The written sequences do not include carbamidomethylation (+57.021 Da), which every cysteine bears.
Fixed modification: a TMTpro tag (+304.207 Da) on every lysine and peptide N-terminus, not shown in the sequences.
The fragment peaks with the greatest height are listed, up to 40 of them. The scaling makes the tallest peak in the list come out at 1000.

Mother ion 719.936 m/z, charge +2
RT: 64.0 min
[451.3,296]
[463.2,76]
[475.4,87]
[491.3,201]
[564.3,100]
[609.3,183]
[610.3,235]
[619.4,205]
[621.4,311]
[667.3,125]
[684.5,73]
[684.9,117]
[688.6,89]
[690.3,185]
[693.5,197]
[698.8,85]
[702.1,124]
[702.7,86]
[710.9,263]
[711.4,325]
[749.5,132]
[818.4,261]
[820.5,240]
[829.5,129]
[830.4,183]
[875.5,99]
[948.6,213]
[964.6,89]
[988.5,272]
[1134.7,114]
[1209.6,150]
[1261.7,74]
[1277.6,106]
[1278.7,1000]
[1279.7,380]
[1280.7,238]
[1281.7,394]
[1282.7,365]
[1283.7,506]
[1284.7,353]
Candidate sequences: {"WQAQGLK": "99%"}
Bonds covered: 6 of 6; Order taken from the database: none
Ion assignments:
ion	m/z
y1	451.3
y2	564.3
y3	621.4
y4	749.5
y5	820.5
y6	948.6
b1	491.3
b2	619.4
b3	690.3
b4	818.4
b5	875.5
b6	988.5
a1	463.2
parent-H2O 2+	711.4

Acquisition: The biological source of the sample is Streptomyces formicae. Conditions of this sample: material: whole-cell biomass; medium: SFM agar; time: 5 days growth. The protein sample was treated with trypsin for digestion. How were the spectra acquired? On Orbitrap Eclipse, using CID. Fragment masses are of low resolution, good to about 0.5 m/z.